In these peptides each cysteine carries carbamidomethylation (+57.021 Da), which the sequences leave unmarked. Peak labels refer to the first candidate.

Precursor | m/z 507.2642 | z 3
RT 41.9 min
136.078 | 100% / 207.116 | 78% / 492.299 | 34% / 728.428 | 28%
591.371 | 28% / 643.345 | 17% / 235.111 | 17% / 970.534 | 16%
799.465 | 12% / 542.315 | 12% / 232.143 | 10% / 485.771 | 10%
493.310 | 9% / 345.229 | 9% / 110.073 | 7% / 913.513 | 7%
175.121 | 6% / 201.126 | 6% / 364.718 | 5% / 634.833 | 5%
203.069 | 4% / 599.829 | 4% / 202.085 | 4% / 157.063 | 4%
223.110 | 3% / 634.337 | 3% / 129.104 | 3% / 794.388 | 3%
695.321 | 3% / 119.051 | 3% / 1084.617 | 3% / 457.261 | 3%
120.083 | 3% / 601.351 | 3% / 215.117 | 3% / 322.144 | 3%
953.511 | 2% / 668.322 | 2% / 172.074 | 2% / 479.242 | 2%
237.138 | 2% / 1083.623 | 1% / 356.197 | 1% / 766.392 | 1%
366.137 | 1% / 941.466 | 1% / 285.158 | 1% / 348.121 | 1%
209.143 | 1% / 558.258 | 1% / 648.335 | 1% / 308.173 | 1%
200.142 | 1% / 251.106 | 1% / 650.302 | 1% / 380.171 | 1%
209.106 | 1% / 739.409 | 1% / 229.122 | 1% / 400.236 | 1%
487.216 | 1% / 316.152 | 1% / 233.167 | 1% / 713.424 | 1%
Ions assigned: {"y1+": 175.121, "y2+": 232.143, "y3+": 345.229, "y4+": 492.299, "y5+": 591.371, "y6+": 728.428, "y6++": 364.718, "y7+": 799.465, "y7++": 400.236, "y8+": 913.513, "y8++": 457.261, "y9+": 970.534, "y9++": 485.771, "y10+": 1083.623, "y10++": 542.315, "y11++": 599.829, "y12++": 643.345, "b2+": 235.111, "b3+": 322.144, "y2-NH3+": 215.117, "y9-NH3+": 953.511, "y12-H2O++": 634.337, "y12-NH3++": 634.833, "a2+": 207.116, "internal GN": 172.074, "internal N(deam)L-CO": 201.126, "internal SN(deam)": 203.069, "internal AH": 209.106, "internal HV-CO": 209.143, "internal YS-CO": 223.110, "internal N(deam)L": 229.122, "internal HV": 237.138, "internal YS": 251.106, "internal LGN": 285.158, "internal SN(deam)L": 316.152, "internal YSN(deam)-H2O": 348.121, "internal LGNA": 356.197, "internal YSN(deam)": 366.137, "internal GNAH": 380.171, "imm. H": 110.073, "imm. F": 120.083, "imm. Y": 136.078}
Leading candidate: AYSN(deam)LGNAHVFLGR
Match probability: 99%
Calculated monoisotopic mass: 1518.7579 Da
Error: +8.4 ppm
Source protein: G-protein-signaling modulator 1 (GPSM1, Q86YR5)
Location: 251-264
Organism: Homo sapiens
Observed mass: 1518.771 Da

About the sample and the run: Source species: Homo sapiens. Protease used: trypsin. Method used for fragmentation: HCD.